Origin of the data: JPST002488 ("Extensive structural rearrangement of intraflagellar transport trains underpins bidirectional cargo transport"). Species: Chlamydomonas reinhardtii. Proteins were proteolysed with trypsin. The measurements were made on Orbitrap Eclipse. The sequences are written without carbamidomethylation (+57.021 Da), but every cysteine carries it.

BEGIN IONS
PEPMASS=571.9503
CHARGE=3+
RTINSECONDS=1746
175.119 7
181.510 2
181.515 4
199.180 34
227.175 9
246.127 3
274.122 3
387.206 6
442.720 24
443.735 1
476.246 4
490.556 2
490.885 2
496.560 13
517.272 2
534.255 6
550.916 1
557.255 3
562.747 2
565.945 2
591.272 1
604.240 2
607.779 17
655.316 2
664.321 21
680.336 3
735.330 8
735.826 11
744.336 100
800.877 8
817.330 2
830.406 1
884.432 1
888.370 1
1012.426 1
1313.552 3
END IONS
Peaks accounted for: 175.119 (y1 +R); 476.246 (y4 +VSD); 591.272 (y5 +D); 884.432 (y7 +HR); 442.720 (y7++); 557.255 (y9++ +ND); 607.779 (y10++ +T); 664.321 (y11++ +L); 744.336 (y12++ +C); 496.560 (y12+++); 800.877 (y13++ +I); 534.255 (y13+++); 227.175 (b2 +LI); 387.206 (b3 +C); 830.406 (b7); 655.316 (y11-H2O++); 735.330 (y12-H2O++); 735.826 (y12-NH3++); 199.180 (a2); 565.945 (precursor-H2O+++); 246.127 (int. IC-CO); 274.122 (int. IC)
Possible identities:
1) LICLTNDHRDVSDR | 99%
PTMs: only the fixed ones
Molecular formula: C69H116N24O25S
Calculated monoisotopic mass: 1712.8264 Da
Mass error: +1.5 ppm
Bonds covered: 9 of 13
Neutral mass: 1712.829 Da
Order taken from the database: N6-D7, H8-R9, V11-D13